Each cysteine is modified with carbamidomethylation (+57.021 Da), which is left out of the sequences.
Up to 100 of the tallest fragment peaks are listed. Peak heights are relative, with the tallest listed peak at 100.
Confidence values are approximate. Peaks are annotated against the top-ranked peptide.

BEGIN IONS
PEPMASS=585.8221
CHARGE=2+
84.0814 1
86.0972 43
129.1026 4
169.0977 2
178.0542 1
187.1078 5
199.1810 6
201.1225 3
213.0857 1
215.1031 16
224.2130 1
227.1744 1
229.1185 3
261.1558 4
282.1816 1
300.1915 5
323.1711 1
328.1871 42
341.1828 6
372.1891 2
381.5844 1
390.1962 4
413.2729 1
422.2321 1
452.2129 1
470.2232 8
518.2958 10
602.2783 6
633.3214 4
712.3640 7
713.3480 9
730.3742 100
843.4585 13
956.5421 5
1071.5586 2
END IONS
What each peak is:
261.1558  y2 +NK
390.1962  y3 +E
518.2958  y4 +K
633.3214  y5 +D
730.3742  y6 +P
843.4585  y7 +I
422.2321  y7++
956.5421  y8 +I
215.1031  b2 +VD
328.1871  b3 +I
129.1026  y1-H2O
372.1891  y3-H2O
712.3640  y6-H2O
713.3480  y6-NH3
187.1078  a2
300.1915  a3
199.1810  internal II-CO
201.1225  internal DI-CO
213.0857  internal PD
227.1744  internal II
229.1185  internal DI
341.1828  internal PDK
470.2232  internal PDKE
84.0814  immonium K-NH3
86.0972  immonium L/I
Peptide call: VDIIPDKENK 0.99
Molecular formula: C51H87N13O18
Mass error: +0.4 ppm
Intensity explained: 95%
Cleavages seen: 7 of 9
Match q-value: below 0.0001
Observed mass: 1169.630 Da
Residues the ladder does not order: V1-D2, N9-K10

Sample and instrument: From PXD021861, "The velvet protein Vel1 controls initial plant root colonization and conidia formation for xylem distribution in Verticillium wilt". Derived from Verticillium dahliae JR2. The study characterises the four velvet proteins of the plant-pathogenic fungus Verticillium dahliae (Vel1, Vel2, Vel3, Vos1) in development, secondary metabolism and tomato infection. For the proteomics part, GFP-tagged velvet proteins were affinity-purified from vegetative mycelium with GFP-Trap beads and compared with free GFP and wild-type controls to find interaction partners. The protease here was trypsin. MS used: Q Exactive HF. These are deconvoluted peaks, so an ion of higher charge, the precursor included, can appear at its 1+ m/z.